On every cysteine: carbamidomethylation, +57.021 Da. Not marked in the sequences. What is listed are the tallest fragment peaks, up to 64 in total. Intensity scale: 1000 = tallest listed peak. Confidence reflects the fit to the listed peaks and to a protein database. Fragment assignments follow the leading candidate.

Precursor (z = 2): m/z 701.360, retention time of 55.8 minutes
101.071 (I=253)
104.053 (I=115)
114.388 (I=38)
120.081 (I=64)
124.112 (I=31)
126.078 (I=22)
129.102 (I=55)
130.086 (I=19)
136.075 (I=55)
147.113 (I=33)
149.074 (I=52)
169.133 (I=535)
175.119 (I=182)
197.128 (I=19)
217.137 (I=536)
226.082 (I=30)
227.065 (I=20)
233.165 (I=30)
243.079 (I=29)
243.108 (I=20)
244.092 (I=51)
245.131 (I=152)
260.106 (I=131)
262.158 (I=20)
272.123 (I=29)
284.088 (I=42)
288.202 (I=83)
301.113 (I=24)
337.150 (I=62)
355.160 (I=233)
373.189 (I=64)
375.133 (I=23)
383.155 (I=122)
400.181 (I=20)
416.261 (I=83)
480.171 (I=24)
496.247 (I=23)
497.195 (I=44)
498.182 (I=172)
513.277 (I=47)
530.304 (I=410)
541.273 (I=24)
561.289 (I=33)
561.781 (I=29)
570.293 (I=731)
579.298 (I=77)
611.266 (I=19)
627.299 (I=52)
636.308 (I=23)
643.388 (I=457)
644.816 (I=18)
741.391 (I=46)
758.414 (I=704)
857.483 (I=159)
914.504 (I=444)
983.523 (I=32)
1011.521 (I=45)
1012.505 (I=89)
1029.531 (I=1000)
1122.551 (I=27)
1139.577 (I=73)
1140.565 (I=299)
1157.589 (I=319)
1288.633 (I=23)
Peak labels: 175.119 (y1 +R); 288.202 (y2 +I); 416.261 (y3 +Q); 530.304 (y4 +N); 643.388 (y5 +I); 758.414 (y6 +D); 857.483 (y7 +V); 914.504 (y8 +G); 1029.531 (y9 +N(+0.98)); 1157.589 (y10 +Q); 579.298 (y10^2+); 1288.633 (y11 +M); 644.816 (y11^2+); 245.131 (b2 +LM); 373.189 (b3 +Q); 513.277 (y4-NH3); 741.391 (y6-NH3); 1011.521 (y9-H2O); 1012.505 (y9-NH3); 1139.577 (y10-H2O); 1140.565 (y10-NH3); 570.293 (y10-H2O^2+); 636.308 (y11-NH3^2+); 217.137 (a2); 243.108 (internal NQ); 244.092 (internal QN(+0.98)); 260.106 (internal MQ); 272.123 (internal N(+0.98)GV); 301.113 (internal QN(+0.98)G); 375.133 (internal MQN(+0.98)); 400.181 (internal QN(+0.98)GV); 101.071 (imm(Q)); 104.053 (imm(M))
Peptide: LMQN(+0.98)GVDINQIR (near certain)
Mods: deamidation on N4; Calculated mass: 1400.7082 Da; Matched intensity: 77%; Bond coverage: 11 of 11; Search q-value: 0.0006; From protein: Putative polysaccharide biosynthesis protein (PBR_1868, D8DUW5); Location: 51-62; Measured neutral mass: 1400.705 Da; Residues the ladder does not order: none

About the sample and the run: organism=Segatella baroniae B14. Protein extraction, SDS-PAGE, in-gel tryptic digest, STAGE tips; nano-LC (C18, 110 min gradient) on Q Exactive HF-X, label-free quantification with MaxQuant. Recorded for this sample: strain: B14; material: cells; medium: M2-B. Digest: trypsin. The fragmentation method was HCD.